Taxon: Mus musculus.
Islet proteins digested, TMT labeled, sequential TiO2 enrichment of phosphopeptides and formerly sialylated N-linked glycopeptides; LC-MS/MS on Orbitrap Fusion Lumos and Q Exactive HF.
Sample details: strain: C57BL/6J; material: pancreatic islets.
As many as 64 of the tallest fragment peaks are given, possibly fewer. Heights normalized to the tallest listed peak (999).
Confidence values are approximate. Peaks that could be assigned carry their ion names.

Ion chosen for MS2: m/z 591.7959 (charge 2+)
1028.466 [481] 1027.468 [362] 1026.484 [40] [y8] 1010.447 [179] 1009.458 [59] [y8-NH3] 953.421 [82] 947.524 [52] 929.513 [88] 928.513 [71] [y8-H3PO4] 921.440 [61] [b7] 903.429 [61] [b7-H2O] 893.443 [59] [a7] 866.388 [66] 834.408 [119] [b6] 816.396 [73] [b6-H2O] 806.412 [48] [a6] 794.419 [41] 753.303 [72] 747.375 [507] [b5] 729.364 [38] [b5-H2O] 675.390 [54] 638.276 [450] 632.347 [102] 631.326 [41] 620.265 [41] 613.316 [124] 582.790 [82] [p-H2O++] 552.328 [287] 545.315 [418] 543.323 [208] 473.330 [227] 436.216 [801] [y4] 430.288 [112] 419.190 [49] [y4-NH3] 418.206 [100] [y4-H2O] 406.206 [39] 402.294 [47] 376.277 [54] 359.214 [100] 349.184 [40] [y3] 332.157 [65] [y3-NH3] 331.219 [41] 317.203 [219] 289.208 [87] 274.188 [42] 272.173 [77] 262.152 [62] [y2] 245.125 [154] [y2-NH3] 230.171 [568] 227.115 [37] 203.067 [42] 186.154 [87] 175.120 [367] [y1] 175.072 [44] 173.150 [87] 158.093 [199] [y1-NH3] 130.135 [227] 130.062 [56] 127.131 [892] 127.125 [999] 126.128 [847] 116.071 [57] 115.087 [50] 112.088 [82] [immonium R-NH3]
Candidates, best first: {"RRRT(+79.97)PSSSR": 0.70, "RRRTPS(+79.97)SSR": 0.25}
Too few site-determining ions to place the modification firmly.